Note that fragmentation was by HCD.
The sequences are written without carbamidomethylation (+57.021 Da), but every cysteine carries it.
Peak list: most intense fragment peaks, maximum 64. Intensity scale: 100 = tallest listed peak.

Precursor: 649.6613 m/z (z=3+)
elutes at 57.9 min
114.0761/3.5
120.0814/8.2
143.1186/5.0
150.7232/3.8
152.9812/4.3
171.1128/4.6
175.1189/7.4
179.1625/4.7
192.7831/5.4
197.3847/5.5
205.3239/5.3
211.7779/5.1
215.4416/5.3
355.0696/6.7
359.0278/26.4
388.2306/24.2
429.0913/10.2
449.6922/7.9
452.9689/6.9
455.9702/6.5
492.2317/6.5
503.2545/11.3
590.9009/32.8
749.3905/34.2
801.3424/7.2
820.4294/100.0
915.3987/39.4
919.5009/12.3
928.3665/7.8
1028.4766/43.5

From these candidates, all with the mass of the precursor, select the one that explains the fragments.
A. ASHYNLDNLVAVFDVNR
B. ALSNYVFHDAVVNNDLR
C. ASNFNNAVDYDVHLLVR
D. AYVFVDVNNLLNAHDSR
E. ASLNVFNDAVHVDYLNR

ASHYNLDNLVAVFDVNR, labeled A. b and y ions matched to peaks: 9 for A, 1 for B, 1 for C, 1 for D and 1 for E.

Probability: 99%
Assigned peaks: 820.4294 y7, 1028.4766 b9, 915.3987 b8, 749.3905 y6, 388.2306 y3, 919.5009 y8, 503.2545 y4, 120.0814 imm. F, 449.6922 b8-NH3++, 175.1189 y1, 801.3424 b7, 143.1186 int. VA-CO, 171.1128 int. VA